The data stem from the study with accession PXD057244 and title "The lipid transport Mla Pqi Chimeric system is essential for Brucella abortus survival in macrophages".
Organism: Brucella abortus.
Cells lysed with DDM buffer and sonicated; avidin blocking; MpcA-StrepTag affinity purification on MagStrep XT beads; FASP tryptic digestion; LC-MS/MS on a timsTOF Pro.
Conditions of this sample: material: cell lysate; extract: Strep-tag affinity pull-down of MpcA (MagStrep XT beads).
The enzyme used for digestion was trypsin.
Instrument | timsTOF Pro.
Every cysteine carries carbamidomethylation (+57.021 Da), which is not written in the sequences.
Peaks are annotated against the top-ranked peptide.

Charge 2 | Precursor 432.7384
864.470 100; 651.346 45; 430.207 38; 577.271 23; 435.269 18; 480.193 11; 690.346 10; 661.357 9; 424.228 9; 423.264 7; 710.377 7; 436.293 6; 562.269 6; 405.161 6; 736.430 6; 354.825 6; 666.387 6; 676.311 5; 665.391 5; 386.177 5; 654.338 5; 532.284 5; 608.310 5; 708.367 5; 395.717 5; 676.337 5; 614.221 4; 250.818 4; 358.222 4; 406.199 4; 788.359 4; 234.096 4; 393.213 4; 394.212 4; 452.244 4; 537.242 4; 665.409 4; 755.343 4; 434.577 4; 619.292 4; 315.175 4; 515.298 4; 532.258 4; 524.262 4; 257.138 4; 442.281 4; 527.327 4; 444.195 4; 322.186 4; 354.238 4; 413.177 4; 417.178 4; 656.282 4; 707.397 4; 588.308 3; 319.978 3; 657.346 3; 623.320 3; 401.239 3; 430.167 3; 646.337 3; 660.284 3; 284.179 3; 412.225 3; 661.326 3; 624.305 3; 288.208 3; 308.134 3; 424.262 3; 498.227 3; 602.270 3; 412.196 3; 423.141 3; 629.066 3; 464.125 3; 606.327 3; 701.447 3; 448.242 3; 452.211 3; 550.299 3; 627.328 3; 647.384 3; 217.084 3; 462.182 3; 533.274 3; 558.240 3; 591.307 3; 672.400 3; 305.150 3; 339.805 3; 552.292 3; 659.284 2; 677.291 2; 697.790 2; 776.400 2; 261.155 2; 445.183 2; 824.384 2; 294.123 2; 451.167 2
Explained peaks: 288.208 [y2]; 315.175 [b3]; 395.717 [y6-NH3++]; 412.196 [b4-H2O]; 413.177 [b4-NH3]; 424.228 [p-NH3++]; 430.207 [b4]; 435.269 [y3]; 532.284 [y4-H2O]; 533.274 [y4-NH3]; 550.299 [y4]; 577.271 [b5]; 651.346 [y5]; 690.346 [b6]; 864.470 [p]
Possible sequences:
1) GRTDFLR - very high
PTMs: none
Elemental formula: C37H61N13O11
Mass error: +1.0 ppm
Bonds covered: 5 of 6
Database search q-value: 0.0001
Species: Brucella abortus
Precursor neutral mass: 863.462 Da